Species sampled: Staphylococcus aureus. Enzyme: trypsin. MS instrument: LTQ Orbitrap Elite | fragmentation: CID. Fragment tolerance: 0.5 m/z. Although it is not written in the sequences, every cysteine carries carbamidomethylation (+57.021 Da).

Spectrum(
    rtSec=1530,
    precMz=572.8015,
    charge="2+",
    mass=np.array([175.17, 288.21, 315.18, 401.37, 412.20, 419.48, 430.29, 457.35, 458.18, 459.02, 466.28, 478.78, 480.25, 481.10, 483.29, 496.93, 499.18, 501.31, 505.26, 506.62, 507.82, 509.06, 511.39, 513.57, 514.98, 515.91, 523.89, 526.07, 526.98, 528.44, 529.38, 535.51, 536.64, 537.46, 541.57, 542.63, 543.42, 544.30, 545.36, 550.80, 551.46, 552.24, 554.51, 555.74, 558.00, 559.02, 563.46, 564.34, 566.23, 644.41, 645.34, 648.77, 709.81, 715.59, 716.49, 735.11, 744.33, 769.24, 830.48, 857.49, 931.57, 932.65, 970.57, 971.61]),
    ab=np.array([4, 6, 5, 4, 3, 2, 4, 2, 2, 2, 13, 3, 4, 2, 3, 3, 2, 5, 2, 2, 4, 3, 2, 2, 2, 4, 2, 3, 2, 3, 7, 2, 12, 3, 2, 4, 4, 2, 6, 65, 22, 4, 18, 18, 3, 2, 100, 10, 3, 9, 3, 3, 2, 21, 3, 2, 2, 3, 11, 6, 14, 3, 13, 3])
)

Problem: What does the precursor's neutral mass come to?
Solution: 1143.588 Da, found by subtracting 1.00728 from the m/z and multiplying the difference by 2.

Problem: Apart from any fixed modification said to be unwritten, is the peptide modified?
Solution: No.

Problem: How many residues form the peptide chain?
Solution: 11 residues in total.

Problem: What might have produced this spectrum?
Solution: GGVTDADQLIR
Est. probability: 0.99
Other candidates: n/a

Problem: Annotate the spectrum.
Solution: y1 175.17 | y2 288.21 | b4 315.18 | y3 401.37 | b5-H2O 412.20 | b5 430.29 | y8++ 466.28 | b6-H2O 483.29 | b6 501.31 | y4-H2O 511.39 | y9++ 515.91 | y4 529.38 | precursor-H2O++ 563.46 | y5 644.41 | y5 M+1 645.34 | y6 715.59 | b8 744.33 | y7 830.48 | b9 857.49 | y8 931.57 | y8 M+1 932.65 | b10 970.57 | b10 M+1 971.61